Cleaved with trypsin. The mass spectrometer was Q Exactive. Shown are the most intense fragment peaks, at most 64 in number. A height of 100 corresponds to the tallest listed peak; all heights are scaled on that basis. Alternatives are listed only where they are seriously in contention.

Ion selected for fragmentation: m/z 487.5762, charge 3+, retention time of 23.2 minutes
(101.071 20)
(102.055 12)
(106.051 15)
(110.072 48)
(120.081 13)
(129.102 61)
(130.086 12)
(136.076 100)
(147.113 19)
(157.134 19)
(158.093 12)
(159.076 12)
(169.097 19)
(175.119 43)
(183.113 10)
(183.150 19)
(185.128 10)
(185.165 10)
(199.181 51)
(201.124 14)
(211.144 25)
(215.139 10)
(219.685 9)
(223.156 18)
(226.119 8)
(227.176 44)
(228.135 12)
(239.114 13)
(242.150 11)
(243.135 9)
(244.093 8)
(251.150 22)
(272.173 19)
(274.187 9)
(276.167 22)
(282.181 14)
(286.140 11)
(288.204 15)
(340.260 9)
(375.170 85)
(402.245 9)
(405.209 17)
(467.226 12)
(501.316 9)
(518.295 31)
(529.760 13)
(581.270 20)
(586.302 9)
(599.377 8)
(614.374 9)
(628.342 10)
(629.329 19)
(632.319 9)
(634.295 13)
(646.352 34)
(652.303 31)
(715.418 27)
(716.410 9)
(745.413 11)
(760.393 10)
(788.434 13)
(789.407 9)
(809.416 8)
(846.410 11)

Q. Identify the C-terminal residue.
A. Arginine (R)

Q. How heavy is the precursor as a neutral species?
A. The value is 1459.707 Da, the product of (m/z − 1.00728) and 3.

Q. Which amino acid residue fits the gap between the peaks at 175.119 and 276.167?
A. It works out to 101.048, which fits threonine (T) (residue mass 101.048).

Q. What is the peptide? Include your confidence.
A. HTLDNAYQLETR [very high]

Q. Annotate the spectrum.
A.
175.119,y1
276.167,y2
405.209,y3
518.295,y4
646.352,y5
809.416,y6
239.114,b2
467.226,b4
581.270,b5
652.303,b6
158.093,y1-NH3
628.342,y5-H2O
629.329,y5-NH3
634.295,b6-H2O
101.071,imm. Q
102.055,imm. E
110.072,imm. H
136.076,imm. Y

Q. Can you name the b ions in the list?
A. b2, b4, b5 and b6.

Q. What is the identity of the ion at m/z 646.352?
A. The ion observed at m/z 646.352 is y5. It represents the last 5 residues (QLETR), charge 1+.